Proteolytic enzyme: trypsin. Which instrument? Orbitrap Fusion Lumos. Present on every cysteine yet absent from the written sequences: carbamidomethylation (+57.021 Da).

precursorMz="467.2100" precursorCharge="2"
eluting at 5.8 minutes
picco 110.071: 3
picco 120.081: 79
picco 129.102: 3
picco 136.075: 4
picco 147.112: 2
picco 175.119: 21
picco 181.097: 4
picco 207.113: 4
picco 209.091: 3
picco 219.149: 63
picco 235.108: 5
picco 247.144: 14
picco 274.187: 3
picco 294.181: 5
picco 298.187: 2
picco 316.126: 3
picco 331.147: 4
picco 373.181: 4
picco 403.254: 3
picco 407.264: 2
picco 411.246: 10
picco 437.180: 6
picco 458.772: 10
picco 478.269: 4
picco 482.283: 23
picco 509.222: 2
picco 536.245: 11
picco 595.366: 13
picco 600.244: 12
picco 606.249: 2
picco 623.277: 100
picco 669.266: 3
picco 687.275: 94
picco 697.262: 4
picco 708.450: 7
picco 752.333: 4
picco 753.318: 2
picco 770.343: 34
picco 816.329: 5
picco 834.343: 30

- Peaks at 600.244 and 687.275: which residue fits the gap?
  The gap equals 87.031 and corresponds to serine (S), which has a residue mass of 87.032.

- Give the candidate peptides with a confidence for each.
  VFSYM(ox)DR (0.99)

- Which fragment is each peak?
  y(1)+ +R: 175.119
y(3)+ +M(ox)D: 437.180
y(4)+ +Y: 600.244
y(5)+ +S: 687.275
y(6)+ +F: 834.343
b(2)+ +VF: 247.144
y(3)-CH4SO+: 373.181
y(4)-CH4SO+: 536.245
y(5)-CH4SO+: 623.277
y(5)-H2O+: 669.266
y(6)-CH4SO+: 770.343
y(6)-H2O+: 816.329
a(2)+: 219.149
int(FS-CO): 207.113
int(FS): 235.108
imm(F): 120.081
imm(Y): 136.075

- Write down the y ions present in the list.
  y1, y3, y4, y5 and y6.

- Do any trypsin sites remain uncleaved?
  The peptide contains none.